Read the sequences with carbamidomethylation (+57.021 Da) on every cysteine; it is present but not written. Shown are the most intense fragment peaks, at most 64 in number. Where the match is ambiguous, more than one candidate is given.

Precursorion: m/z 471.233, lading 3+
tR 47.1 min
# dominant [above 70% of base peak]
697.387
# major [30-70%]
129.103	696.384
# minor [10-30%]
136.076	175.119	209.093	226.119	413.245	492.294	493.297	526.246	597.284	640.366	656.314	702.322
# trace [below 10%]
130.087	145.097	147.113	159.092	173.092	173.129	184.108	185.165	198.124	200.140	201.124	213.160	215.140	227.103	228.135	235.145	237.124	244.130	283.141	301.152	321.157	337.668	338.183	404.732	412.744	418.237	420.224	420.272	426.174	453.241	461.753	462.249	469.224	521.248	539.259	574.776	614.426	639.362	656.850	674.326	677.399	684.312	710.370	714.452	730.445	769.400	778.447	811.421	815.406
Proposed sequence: NSHSLYLAGMYR (0.99)
Matched intensity: 23%; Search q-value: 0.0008; Measured neutral mass: 1410.677 Da; Order not shown by the fragments: N1-S4
Peak annotations:
597.284 y5
526.246 y4
136.076 immonium Y
175.119 y1
702.322 b6
710.370 y6
539.259 b5
521.248 b5-18
338.183 y2
469.224 y3
321.157 y2-17
674.326 a6
815.406 b7
426.174 b4
684.312 b6-18

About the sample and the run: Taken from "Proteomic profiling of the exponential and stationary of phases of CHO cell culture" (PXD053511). The sample derives from Cricetulus griseus. Experimental condition: strain: CHO-K1GS (non-antibody producing); material: cell pellet; medium: CD FortiCHO with 4 mM L-glutamine; treatment: cycloheximide before harvest; dose: 100 µg/ml for 5 min; time: 96 h (exponential phase). Protease for the digest: trypsin. Instrument: Orbitrap Eclipse, HCD.